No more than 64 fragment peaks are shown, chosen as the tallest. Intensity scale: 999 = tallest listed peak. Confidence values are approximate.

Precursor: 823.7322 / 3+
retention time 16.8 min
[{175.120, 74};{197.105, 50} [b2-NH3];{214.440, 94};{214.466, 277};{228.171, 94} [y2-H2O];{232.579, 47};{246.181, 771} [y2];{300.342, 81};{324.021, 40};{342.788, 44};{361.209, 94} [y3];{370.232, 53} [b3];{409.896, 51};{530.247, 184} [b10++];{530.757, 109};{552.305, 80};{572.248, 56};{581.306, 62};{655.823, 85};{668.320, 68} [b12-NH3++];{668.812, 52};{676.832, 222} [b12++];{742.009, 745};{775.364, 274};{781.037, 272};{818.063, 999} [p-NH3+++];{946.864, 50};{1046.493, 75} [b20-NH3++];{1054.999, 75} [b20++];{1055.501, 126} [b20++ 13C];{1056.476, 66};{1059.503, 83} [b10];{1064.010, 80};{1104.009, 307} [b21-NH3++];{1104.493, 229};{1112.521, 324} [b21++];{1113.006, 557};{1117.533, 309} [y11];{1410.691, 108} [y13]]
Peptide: GRRGSQNSSEHRPPASSTSEDVK - toss-up, 60%
Observed mass: 2468.175 Da

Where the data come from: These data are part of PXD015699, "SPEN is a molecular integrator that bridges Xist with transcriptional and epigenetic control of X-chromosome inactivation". The sample derives from Mus musculus. Conditions of this sample: material: nuclear extract; extract: GFP-trap immunoprecipitate. Digestion protease: trypsin. These are HCD spectra acquired on Q Exactive HF-X.